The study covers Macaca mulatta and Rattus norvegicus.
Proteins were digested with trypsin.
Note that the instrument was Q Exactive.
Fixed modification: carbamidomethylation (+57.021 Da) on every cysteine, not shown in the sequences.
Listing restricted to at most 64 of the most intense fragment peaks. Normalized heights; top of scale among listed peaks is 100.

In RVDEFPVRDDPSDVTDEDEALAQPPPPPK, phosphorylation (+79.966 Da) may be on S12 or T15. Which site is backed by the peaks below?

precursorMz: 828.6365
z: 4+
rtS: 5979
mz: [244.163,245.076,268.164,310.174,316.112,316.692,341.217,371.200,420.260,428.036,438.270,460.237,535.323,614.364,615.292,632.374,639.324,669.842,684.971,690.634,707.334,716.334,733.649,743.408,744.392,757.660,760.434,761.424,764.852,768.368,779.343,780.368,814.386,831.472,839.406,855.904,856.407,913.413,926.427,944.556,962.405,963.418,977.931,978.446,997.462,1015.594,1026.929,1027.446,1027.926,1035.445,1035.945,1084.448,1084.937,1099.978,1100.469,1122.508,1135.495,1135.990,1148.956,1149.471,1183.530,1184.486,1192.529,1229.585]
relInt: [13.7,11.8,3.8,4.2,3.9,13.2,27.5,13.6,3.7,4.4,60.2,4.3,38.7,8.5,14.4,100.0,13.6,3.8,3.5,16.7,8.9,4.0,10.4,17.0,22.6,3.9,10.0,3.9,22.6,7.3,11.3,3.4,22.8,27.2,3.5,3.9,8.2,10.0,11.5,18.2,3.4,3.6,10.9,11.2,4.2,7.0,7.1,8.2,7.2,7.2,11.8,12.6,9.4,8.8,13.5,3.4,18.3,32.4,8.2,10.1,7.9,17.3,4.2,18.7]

Checked against b12(2+) at 707.334, b13(2+) at 764.852 and b14(2+) at 814.386: T15 fits, no fit for S12. The modification is assigned to T15: RVDEFPVRDDPSDVT[Phospho]DEDEALAQPPPPPK.

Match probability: 98%
Explained peaks:
m/z 244.163: y2 +PK
m/z 341.217: y3 +P
m/z 438.270: y4 +P
m/z 535.323: y5 +P
m/z 268.164: y5(2+)
m/z 632.374: y6 +P
m/z 316.692: y6(2+)
m/z 760.434: y7 +Q
m/z 831.472: y8 +A
m/z 944.556: y9 +L
m/z 1015.594: y10 +A
m/z 371.200: b3 +RVD
m/z 1229.585: b10
m/z 615.292: b10(2+)
m/z 707.334: b12(2+) +PS
m/z 764.852: b13(2+) +D
m/z 814.386: b14(2+) +V
m/z 962.405: b16(2+) +T[Phospho]D
m/z 1026.929: b17(2+) +E
m/z 1084.448: b18(2+) +D
m/z 1148.956: b19(2+) +E
m/z 1184.486: b20(2+) +A
m/z 420.260: y4-18
m/z 743.408: y7-17
m/z 855.904: b15-98(2+)
m/z 913.413: b16-98(2+)
m/z 977.931: b17-98(2+)
m/z 1035.445: b18-98(2+)
m/z 1099.978: b19-98(2+)
m/z 1135.495: b20-98(2+)
m/z 245.076: int DE
m/z 316.112: int DEA
m/z 1035.945: b18-98(2+) 13C
m/z 1135.990: b20-98(2+) 13C